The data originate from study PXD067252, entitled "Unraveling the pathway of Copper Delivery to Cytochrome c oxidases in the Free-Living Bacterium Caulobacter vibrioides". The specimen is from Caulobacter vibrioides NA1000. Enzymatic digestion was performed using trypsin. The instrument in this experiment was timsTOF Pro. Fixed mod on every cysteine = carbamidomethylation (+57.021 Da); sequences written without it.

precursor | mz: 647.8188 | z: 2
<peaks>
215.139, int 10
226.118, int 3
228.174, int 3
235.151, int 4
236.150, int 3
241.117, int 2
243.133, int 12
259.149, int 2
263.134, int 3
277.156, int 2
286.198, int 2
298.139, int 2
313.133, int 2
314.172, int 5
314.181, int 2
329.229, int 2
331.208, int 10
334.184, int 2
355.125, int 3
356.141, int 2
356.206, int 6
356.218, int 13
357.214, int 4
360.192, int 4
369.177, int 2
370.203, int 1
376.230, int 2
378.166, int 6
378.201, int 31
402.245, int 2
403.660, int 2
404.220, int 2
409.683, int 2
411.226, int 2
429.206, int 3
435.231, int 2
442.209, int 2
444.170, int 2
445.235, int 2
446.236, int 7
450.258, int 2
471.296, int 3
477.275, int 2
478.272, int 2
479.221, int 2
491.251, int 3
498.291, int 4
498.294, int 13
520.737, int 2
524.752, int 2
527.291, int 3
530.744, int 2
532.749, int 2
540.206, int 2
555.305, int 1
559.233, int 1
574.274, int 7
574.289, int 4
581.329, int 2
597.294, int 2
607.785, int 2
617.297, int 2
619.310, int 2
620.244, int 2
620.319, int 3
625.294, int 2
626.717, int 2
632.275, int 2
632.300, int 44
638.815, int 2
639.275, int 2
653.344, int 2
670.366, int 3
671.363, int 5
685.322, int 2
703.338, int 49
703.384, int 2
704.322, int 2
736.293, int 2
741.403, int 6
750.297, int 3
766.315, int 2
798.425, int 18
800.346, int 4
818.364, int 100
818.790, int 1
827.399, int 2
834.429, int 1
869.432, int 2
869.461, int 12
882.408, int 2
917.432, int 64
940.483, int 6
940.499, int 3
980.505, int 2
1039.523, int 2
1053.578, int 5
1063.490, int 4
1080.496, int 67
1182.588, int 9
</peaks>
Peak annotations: 331.208 is y3, 446.236 is y4, 632.300 is y6, 703.338 is y7, 818.364 is y8, 409.683 is y8++, 917.432 is y9, 1080.496 is y10, 597.294 is y11++, 215.139 is b2, 378.201 is b3, 477.275 is b4, 314.181 is y3-NH3, 429.206 is y4-NH3, 685.322 is y7-H2O, 360.192 is b3-H2O, 574.289 is b5-H2O, 638.815 is precursor-H2O++, 277.156 is LY internal, 378.166 is YVD internal, 491.251 is LYVD internal
Candidates:
1. TLYVDAGEDGVR - very high
PTMs: none; Calculated mass: 1293.6201 Da; Share of listed intensity explained: 62%; Source protein: Pseudouridine synthase (CCNA_02059, A0A0H3C9P6); Residues: 8-19; Neutral mass: 1293.623 Da; Order taken from the database: G7-E8, G10-R12
Further peaks fit a co-eluting peptide: IELAAGAGNPGAVR [z=2] - 243.133 is b2, 356.218 is b3, 402.245 is y4, 498.291 is b5, 670.366 is y7, 741.403 is y8, 798.425 is y9, 869.461 is y10, 940.499 is y11, 1053.578 is y12